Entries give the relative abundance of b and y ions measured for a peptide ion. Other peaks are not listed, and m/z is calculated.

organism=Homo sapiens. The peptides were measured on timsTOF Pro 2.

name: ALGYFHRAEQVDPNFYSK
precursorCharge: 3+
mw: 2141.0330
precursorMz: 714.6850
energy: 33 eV
mz: [234.145, 242.150, 378.190, 397.208, 523.264, 544.277, 552.282, 587.294, 636.828, 658.320, 694.341, 727.357, 742.868, 755.372, 795.887, 799.889, 845.442, 869.421, 870.399, 873.423, 916.479, 950.952, 954.955, 969.468, 979.463, 998.471, 1097.526, 1226.569, 1387.675]
intensity: [244, 195, 218, 293, 343, 264, 226, 351, 430, 212, 270, 308, 221, 621, 398, 369, 189, 604, 238, 224, 212, 244, 151, 171, 999, 302, 197, 250, 87]
assignment: ["y2", "b3", "y6^2+", "y3", "b9^2+", "y4", "b5", "b10^2+", "b11^2+", "y5", "b12^2+", "y12^2+", "b13^2+", "y6", "y13^2+", "b14^2+", "b7", "y14^2+", "y7", "b15^2+", "b8", "y15^2+", "b16^2+", "y8", "y16^2+", "b17^2+", "y9", "y10", "b12"]

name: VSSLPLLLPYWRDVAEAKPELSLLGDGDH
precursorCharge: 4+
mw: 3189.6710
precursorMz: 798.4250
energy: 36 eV
mz: [274.140, 328.125, 387.224, 407.190, 500.174, 613.258, 640.828, 676.346, 813.374, 1152.553, 1184.582]
intensity: [886, 766, 571, 579, 503, 83, 721, 999, 729, 541, 759]
assignment: ["b3", "y3", "b4", "y8^2+", "y5", "y6", "y12^2+", "y13^2+", "y8", "y11", "y21^2+"]

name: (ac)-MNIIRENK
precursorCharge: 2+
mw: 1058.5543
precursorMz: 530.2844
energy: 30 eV
mz: [261.156, 288.101, 401.185, 546.299, 659.383, 670.370, 772.468, 799.413, 886.510, 913.456]
intensity: [424, 321, 280, 147, 354, 240, 313, 159, 999, 369]
assignment: ["y2", "b2", "b3", "y4", "y5", "b5", "y6", "b6", "y7", "b7"]

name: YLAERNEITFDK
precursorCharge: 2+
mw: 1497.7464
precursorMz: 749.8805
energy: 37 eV
mz: [262.140, 409.208, 477.234, 510.256, 623.340, 633.336, 747.378, 752.383, 866.425, 876.421, 989.505, 1090.553, 1222.606, 1237.621, 1352.648]
intensity: [633, 810, 284, 296, 443, 426, 585, 999, 526, 307, 816, 372, 307, 337, 284]
assignment: ["y2", "y3", "b4", "y4", "y5", "b5", "b6", "y6", "y7", "b7", "b8", "b9", "y10", "b10", "b11"]

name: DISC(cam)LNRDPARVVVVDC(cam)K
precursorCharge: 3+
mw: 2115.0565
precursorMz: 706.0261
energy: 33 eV
mz: [307.143, 571.821, 707.385, 847.954, 905.467, 944.480, 974.436, 985.483, 1142.526]
intensity: [559, 511, 606, 459, 999, 365, 838, 260, 232]
assignment: ["y2", "y10^2+", "y12^2+", "b15^2+", "b16^2+", "y16^2+", "b8", "b17^2+", "b10"]

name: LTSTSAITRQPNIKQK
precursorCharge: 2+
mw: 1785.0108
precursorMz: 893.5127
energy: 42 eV
mz: [516.350, 727.446, 931.521, 1059.579, 1112.653, 1383.759, 1383.807]
intensity: [999, 730, 634, 417, 634, 434, 78]
assignment: ["y4", "y6", "b9", "b10", "y9", "b13", "y12"]